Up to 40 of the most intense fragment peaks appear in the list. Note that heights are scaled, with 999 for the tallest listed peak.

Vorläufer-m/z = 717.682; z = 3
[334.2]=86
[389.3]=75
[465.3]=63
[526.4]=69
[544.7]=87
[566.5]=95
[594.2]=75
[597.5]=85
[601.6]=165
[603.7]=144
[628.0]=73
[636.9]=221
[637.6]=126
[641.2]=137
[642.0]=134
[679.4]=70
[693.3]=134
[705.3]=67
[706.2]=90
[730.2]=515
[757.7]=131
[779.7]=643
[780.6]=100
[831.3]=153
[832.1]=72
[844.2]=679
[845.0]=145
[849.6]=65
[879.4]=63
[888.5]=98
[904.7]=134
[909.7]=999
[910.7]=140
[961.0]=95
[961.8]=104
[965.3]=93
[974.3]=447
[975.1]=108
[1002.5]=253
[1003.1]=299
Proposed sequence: FGEMEVWALEAYGAAHTLR, probability 0.99
PTMs: none
Monoisotopic mass: 2150.0255 Da
Cleavages seen: 12 of 18
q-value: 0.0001
Neutral mass: 2150.024 Da
Stretches of unproven order: E10-A11, Y12-A15, T17-R19
Interpreted peaks: 334.2 = b3, 389.3 = y3, 465.3 = b4, 526.4 = y4, 544.7 = y10^2, 594.2 = b5, 601.6 = y11^2, 628.0 = y12-H2O^2, 636.9 = y12^2, 693.3 = b6, 730.2 = y13^2, 779.7 = y14^2, 844.2 = y15^2, 879.4 = b7, 888.5 = y8, 909.7 = y16^2, 974.3 = y17^2, 1002.5 = y18^2

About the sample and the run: The proteins were cleaved with trypsin. Low-resolution MS/MS; allow 0.5 m/z on fragment masses.